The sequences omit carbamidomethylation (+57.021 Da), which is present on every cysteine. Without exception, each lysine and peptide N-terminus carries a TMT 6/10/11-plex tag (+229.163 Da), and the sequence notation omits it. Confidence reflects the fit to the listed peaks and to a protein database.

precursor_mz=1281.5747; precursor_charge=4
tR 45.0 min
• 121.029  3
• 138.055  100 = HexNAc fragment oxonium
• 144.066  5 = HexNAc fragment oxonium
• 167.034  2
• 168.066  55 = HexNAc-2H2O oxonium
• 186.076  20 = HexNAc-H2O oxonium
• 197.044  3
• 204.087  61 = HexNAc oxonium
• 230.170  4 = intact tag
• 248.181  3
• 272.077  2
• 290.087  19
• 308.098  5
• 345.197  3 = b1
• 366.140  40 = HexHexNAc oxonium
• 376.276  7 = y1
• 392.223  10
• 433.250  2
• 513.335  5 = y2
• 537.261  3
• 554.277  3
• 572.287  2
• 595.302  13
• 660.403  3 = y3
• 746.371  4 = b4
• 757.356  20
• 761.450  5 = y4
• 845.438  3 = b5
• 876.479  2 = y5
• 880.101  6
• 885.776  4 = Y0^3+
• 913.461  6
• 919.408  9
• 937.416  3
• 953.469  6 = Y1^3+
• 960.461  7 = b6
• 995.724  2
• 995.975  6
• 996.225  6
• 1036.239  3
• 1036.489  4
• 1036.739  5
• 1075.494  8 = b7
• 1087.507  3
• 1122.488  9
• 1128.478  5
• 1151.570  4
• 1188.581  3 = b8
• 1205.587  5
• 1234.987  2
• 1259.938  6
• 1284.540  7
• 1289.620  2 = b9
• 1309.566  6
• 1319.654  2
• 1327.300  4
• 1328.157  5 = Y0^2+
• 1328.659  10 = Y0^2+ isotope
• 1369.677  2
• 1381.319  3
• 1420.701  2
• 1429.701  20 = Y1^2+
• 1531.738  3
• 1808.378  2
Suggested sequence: DQCIVDDITYNVNDTFHK, glycosylated (about 2467 Da of glycan, composition uncertain), taking the precursor as the M+1 isotope peak, 90%
Observed mass: 5122.270 Da

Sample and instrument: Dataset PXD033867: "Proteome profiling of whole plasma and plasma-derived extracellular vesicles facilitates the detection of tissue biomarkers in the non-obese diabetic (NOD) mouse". The specimen is from Mus musculus. Recorded for this sample: strain: NOD; fraction: HiRIEF fraction 01. Protein cleavage by trypsin. The measurements used Q Exactive HF as the mass spectrometer and HCD for fragmentation.